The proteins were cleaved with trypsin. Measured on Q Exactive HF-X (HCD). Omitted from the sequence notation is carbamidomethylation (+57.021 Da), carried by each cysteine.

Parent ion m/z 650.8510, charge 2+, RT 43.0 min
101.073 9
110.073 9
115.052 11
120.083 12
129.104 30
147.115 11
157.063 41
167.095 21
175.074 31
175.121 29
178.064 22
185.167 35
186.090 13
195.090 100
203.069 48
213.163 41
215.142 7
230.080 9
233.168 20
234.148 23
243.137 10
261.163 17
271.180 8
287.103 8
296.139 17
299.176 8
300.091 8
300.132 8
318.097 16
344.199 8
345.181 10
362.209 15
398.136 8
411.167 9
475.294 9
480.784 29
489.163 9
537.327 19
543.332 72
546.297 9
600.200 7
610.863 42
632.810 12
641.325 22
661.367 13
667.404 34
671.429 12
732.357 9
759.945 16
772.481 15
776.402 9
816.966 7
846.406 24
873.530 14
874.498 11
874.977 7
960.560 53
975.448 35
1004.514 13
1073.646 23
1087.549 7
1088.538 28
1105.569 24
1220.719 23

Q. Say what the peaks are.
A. 175.121 y1, 546.297 y4, 732.357 y6, 846.406 y7, 975.448 y8, 1088.538 y9, 213.163 b2, 185.167 a2

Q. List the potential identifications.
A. VLIENADLEER
Certainty: secure, 99%

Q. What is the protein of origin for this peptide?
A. Adapter protein MecA (mecA, A0A2R7ZZA9, Carnobacterium divergens), residues 13 to 23; number of other genes with the same peptide: 1.

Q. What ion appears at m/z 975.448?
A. m/z 975.448 corresponds to y8, i.e. the last 8 residues (ENADLEER), charge 1+.

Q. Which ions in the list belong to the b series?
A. b2.